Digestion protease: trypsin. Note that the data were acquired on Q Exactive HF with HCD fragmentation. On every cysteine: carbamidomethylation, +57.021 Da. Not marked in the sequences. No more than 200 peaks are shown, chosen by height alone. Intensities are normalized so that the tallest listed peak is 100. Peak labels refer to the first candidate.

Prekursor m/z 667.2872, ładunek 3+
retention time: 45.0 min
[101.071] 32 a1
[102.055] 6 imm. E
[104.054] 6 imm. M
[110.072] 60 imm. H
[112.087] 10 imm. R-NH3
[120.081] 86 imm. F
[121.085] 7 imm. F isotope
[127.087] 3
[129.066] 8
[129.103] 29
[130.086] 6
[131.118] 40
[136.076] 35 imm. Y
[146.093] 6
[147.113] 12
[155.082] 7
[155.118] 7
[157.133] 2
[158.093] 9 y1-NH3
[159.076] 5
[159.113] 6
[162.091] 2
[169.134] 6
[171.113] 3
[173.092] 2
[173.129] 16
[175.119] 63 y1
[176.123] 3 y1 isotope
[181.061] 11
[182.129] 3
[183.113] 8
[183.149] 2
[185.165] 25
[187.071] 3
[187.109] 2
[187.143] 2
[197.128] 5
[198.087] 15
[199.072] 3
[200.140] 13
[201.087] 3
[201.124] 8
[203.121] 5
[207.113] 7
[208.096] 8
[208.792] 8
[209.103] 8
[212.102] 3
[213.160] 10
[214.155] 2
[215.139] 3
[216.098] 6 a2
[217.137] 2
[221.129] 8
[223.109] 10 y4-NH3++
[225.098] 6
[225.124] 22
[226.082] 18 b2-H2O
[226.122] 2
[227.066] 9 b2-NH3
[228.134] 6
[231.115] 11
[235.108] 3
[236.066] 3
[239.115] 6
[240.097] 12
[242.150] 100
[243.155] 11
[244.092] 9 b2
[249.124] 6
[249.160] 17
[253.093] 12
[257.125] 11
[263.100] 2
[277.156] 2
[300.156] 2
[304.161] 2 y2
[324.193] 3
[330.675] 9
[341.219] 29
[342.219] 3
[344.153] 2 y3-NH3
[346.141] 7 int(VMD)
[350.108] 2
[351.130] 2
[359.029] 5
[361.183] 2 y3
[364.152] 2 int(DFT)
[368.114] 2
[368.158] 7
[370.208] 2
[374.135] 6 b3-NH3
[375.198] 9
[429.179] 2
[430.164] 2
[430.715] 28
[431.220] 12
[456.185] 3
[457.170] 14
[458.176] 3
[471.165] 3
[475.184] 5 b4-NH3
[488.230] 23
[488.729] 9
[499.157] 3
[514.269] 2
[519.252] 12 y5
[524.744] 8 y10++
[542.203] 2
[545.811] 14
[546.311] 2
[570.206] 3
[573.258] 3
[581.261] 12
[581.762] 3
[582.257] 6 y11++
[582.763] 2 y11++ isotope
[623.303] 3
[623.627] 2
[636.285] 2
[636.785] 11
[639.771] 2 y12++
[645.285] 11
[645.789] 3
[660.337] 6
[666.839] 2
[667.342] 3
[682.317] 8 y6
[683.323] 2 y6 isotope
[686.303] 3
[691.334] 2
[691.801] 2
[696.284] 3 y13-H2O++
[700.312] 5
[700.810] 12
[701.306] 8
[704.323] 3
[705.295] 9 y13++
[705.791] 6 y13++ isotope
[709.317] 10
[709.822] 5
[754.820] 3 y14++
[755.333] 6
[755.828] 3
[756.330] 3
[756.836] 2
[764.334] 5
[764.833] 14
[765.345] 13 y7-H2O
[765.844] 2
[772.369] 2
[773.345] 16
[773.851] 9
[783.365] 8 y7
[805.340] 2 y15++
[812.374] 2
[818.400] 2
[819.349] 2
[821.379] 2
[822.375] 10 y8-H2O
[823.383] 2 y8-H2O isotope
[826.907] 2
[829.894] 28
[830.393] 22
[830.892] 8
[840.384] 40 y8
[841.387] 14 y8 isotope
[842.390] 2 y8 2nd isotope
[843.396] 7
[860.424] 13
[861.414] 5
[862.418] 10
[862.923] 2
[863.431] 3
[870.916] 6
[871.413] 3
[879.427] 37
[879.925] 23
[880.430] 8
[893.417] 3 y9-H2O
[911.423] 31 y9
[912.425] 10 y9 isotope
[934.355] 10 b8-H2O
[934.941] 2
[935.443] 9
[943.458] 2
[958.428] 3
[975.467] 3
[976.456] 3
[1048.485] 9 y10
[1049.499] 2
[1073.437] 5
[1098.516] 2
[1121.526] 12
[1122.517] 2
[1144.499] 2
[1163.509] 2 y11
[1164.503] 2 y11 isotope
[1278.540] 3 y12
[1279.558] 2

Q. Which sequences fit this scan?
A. QDFTVMDDHAGTYGTGER
Match confidence: firm

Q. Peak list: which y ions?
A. y1, y2, y3, y5, y6, y7, y8, y9, y10, y11, y12, y13, y14 and y15.

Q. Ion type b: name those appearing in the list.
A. b2.

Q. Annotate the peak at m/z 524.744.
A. At m/z 524.744: y10++, corresponding to the last 10 residues (HAGTYGTGER), charge 2+.